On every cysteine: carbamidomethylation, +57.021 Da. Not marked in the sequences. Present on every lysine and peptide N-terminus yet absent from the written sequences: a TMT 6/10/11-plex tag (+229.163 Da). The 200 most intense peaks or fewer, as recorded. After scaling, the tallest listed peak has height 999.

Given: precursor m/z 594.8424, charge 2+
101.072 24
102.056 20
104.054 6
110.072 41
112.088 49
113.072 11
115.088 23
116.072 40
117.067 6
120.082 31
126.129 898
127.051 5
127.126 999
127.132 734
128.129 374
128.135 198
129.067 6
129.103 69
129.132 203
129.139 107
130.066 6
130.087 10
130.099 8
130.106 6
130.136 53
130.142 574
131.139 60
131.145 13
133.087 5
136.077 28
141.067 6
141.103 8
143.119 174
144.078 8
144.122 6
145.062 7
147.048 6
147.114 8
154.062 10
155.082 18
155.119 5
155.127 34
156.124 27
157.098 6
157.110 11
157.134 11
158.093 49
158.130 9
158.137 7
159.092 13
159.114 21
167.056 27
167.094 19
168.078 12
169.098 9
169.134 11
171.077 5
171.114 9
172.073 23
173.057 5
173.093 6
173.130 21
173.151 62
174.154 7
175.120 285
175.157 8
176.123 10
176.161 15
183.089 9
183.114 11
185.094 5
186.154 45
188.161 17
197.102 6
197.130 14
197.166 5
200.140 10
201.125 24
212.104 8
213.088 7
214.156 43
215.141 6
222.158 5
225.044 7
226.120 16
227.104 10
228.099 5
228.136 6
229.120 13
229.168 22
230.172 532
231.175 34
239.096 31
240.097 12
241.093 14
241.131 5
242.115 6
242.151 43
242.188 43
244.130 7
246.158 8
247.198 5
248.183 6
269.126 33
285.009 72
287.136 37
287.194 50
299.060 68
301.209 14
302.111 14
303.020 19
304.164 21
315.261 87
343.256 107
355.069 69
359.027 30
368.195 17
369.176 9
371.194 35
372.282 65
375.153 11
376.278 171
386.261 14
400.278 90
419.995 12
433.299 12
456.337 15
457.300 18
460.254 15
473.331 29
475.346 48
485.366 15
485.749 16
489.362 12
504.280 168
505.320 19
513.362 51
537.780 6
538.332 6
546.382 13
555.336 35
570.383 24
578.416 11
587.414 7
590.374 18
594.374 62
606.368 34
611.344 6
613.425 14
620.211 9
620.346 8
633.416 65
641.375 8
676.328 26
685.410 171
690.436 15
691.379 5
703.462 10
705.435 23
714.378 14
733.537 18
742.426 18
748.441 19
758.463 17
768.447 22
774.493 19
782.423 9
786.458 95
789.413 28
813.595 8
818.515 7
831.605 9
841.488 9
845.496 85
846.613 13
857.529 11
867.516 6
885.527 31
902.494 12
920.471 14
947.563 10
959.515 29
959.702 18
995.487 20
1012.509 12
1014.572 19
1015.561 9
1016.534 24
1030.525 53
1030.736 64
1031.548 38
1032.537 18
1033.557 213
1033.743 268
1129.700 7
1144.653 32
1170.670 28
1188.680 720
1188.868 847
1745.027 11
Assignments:
y1 +R 175.12
y2 +E 304.16
y4 +TV 504.28
y6 +GD 676.33
y7 +I 789.41
y8 +L 902.49
b1 +G 287.19
b2 +L 400.28
b3 +I 513.36
b4 +G 570.38
b5 +D 685.41
b6 +T 786.46
b7 +V 885.53
b8 +E 1014.57
y1-H2O 157.11
y1-NH3 158.09
y2-NH3 287.14
y4-NH3^2 244.13
b6-H2O 768.45
b7-H2O 867.52
a2 372.28
a3 485.37
a6 758.46
a7 857.53
prec 1188.68
Imm-E 102.06
Imm-R-NH3 112.09
intact tag 230.17
reporter ion 126.13
reporter ion 127.13
reporter ion 127.13
reporter ion 128.13
reporter ion 128.14
reporter ion 129.13
reporter ion 129.14
reporter ion 130.14
reporter ion 130.14
reporter ion 131.14
reporter ion 131.15
y1 M+1 176.12
intact tag M+1 231.18
Sequence: GLIGDTVER - very high, 99%
Precursor mass error: -0.9 ppm; Matched intensity: 60%; Bonds covered: 8 of 8; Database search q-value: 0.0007; Neutral mass: 1187.670 Da

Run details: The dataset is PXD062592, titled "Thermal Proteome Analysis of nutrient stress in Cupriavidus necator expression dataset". Sampled organism(s): Cupriavidus necator H16. Experimental condition: strain: H16; material: cells. Proteins were proteolysed with trypsin. The instrument in this experiment was Q Exactive. Fragment m/z values are singly charged equivalents where a charge could be assigned, and as recorded otherwise.